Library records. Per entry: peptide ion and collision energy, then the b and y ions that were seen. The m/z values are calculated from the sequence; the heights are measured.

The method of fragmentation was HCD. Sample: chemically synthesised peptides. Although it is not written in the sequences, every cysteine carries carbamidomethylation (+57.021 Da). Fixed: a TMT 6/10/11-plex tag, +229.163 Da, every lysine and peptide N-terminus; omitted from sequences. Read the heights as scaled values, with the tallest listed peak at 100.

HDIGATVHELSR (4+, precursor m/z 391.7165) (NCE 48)
175.119 <50> y1;
184.118 <54> b1++;
241.632 <23> b2++;
262.151 <20> y2;
298.174 <4> b3++;
321.172 <20> y5++;
326.684 <13> b4++;
367.229 <77> b1;
375.235 <40> y3;
421.230 <1> y7++;
482.256 <100> b2;
504.278 <45> y4;
595.340 <6> b3;
641.337 <21> y5;
652.362 <15> b4;
723.399 <5> b5;
740.405 <3> y6;
841.453 <1> y7

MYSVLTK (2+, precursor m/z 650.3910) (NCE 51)
361.211 <100> b1;
376.276 <35> y1;
477.323 <22> y2;
524.274 <60> b2;
590.407 <9> y3;
611.306 <73> b3;
710.374 <10> b4;
776.508 <2> y5

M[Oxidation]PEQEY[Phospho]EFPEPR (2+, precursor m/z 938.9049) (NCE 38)
175.119 <16> y1;
272.172 <100> y2;
377.206 <20> b1;
401.214 <1> y3;
498.267 <15> y4;
603.301 <1> b3;
645.336 <16> y5;
750.806 <1> y11++;
774.378 <2> y6;
860.402 <2> b5;
1017.408 <3> y7;
1146.450 <1> y8;
1500.604 <4> y11

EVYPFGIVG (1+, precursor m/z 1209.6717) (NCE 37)
175.108 <2> y2;
359.213 <92> b1;
458.281 <100> b2;
589.334 <3> y6;
621.345 <76> b3;
718.397 <7> b4;
752.398 <1> y7;
865.466 <12> b5;
922.487 <25> b6;
1035.571 <4> b7;
1134.640 <1> b8

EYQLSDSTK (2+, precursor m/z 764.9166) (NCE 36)
359.213 <72> b1;
376.276 <34> y1;
477.323 <17> y2;
522.276 <39> b2;
564.355 <100> y3;
650.335 <71> b3;
679.382 <21> y4;
763.419 <36> b4;
766.414 <60> y5;
850.451 <17> b5;
879.498 <39> y6;
965.478 <73> b6;
1007.557 <19> y7;
1052.510 <13> b7;
1153.557 <7> b8;
1170.620 <40> y8

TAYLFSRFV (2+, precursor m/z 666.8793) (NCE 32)
118.086 <2> y1;
265.155 <26> y2;
331.218 <29> b1;
402.255 <23> b2;
421.256 <4> y3;
508.288 <6> y4;
534.806 <100> b7++;
565.318 <32> b3;
608.340 <26> b8++;
655.356 <11> y5;
678.402 <55> b4;
768.440 <10> y6;
825.471 <28> b5;
912.503 <9> b6;
931.504 <13> y7;
1002.541 <20> y8

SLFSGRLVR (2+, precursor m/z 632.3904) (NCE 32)
175.119 <100> y1;
317.202 <32> b1;
387.271 <11> y3;
430.286 <27> b2;
439.258 <23> b6++;
474.293 <5> y8++;
495.800 <10> b7++;
545.335 <31> b8++;
577.355 <21> b3;
664.387 <16> b4;
687.426 <14> y6;
721.408 <9> b5;
834.494 <23> y7;
877.509 <13> b6;
947.578 <16> y8;
990.593 <12> b7;
1089.662 <100> b8

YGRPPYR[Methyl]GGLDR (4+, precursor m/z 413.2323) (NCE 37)
175.119 <100> y1;
202.119 <2> y3++;
290.146 <12> y2;
303.682 <62> b3++;
344.198 <3> y6++;
348.858 <5> y9+++;
352.208 <25> b4++;
393.234 <28> b1;
403.230 <8> y3;
416.566 <6> b9+++;
419.899 <5> y11+++;
425.730 <8> y7++;
450.255 <37> b2;
460.251 <15> y4;
474.257 <78> y8++;
482.266 <9> b6++;
492.603 <17> b11+++;
517.273 <39> y5;
522.783 <81> y9++;
624.346 <3> b9++

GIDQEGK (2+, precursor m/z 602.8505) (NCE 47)
287.192 <64> b1;
376.276 <44> y1;
400.276 <14> b2;
433.297 <45> y2;
515.303 <100> b3;
562.340 <15> y3;
643.361 <20> b4;
690.398 <19> y4;
772.404 <11> b5

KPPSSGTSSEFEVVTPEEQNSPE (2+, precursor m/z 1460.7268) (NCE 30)
245.113 <26> y2;
332.145 <6> y3;
446.188 <2> y4;
574.247 <8> y5;
587.428 <100> b1;
684.481 <3> b2;
703.289 <6> y6;
782.425 <6> b11++;
846.946 <29> b12++;
868.566 <3> b4;
896.480 <36> b13++;
929.385 <73> y8;
946.014 <33> b14++;
955.598 <3> b5;
996.538 <36> b15++;
1030.432 <37> y9;
1109.586 <6> b17++;
1113.667 <4> b7;
1129.501 <5> y10;
1174.107 <8> b18++;
1200.699 <3> b8;
1238.136 <9> b19++;
1295.158 <10> b20++;
1338.674 <17> b21++;
1416.773 <4> b10;
1692.885 <2> b12;
1791.953 <3> b13;
1891.021 <4> b14;
1992.069 <3> b15

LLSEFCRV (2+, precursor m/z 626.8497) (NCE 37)
118.086 <5> y1;
274.187 <7> y2;
343.254 <76> b1;
399.184 <2> y6++;
434.218 <5> y3;
456.338 <33> b2;
543.370 <26> b3;
568.310 <28> b7++;
672.413 <100> b4;
710.329 <5> y5;
797.361 <28> y6;
819.481 <46> b5;
910.445 <43> y7;
979.512 <14> b6

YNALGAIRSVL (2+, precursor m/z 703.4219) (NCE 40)
231.170 <11> y2;
358.227 <6> y7++;
393.234 <39> b1;
474.303 <17> y4;
507.276 <44> b2;
544.824 <44> b8++;
578.314 <61> b3;
588.340 <9> b9++;
637.875 <14> b10++;
691.398 <32> b4;
715.446 <33> y7;
748.419 <67> b5;
819.456 <100> b6;
828.530 <20> y8;
899.567 <23> y9;
932.540 <21> b7;
1013.610 <42> y10